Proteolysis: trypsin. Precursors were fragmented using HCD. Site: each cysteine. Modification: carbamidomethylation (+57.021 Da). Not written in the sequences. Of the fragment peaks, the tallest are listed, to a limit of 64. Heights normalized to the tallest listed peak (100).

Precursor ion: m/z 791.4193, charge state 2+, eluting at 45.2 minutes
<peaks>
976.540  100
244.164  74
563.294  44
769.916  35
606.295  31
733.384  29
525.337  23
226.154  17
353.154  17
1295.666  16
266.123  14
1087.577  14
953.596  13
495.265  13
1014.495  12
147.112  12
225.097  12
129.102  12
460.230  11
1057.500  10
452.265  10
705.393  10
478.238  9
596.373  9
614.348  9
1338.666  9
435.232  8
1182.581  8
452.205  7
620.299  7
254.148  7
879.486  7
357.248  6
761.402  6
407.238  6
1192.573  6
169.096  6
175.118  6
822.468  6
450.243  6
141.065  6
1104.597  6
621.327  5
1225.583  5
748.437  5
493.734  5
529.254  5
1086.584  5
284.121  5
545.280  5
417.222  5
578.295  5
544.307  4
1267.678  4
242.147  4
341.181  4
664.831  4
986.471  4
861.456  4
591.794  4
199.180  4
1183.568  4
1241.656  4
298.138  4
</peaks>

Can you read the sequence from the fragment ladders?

Neutral precursor mass: 1580.824 Da, from m/z 791.4193 at charge 2+.

Starting from water plus a proton (19.018), the y series reads from the C-terminus:
y1 147.112: +128.094 = K
y2 244.164: +97.052 = P
y3 357.248: +113.084 = L/I
y5 525.337: +168.089 = a gap, perhaps A + P
y6 596.373: +71.036 = A
y8 822.468: +226.095 = a gap, perhaps E + P
y9 879.486: +57.018 = G
y10 976.540: +97.054 = P
y11 1104.597: +128.057 = Q
y12 1241.656: +137.059 = H
Subtracting the last y ion from MH+: 340.18 = a gap, not read here

Beginning at a proton (1.007), read the b ions from the N-terminus:
b1 141.065: +140.058 = P with the terminal +43.01
b2 254.148: +113.083 = L/I
b3 341.181: +87.033 = S
b4 478.238: +137.057 = H
b5 606.295: +128.057 = Q
b? 986.471: +380.176 = a gap, not read here
b? 1057.500: +71.029 = A
b? 1225.583: +168.083 = a gap, perhaps A + P
b? 1338.666: +113.083 = L/I
Last b -> MH+ - H2O (whole peptide): 225.15 = a gap, perhaps K + P

Partial sequence: (carb)-PLSHQPG<226.095>A<168.083>LPK. L = Leu or Ile.

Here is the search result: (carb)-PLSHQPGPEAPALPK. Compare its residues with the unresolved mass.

The gap of 226.095 is PE, calculated 226.095.
The gap of 168.083 is PA, calculated 168.090.
The whole peptide comes to 1580.831 Da, against 1580.824 measured.

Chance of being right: 99%
Labelled peaks: y1-18 (129.102), b1 (141.065), y1 (147.112), int(AP) (169.096), int(SH) (225.097), a2 (226.154), y2 (244.164), b2 (254.148), int(HQ) (266.123), int(GPE) (284.121), int(PEA) (298.138), b3 (341.181), int(SHQ) (353.154), y3 (357.248), a4 (450.243), b4-18 (460.230), b4 (478.238), b9^2+ (493.734), y5 (525.337), b10^2+ (529.254), y6 (596.373), b5 (606.295), y12^2+ (621.327), y8 (822.468), y9 (879.486), y10 (976.540), b9 (986.471), b10 (1057.500), y11-18 (1086.584), y11-17 (1087.577), y11 (1104.597), b12 (1225.583), y12 (1241.656), b13 (1338.666)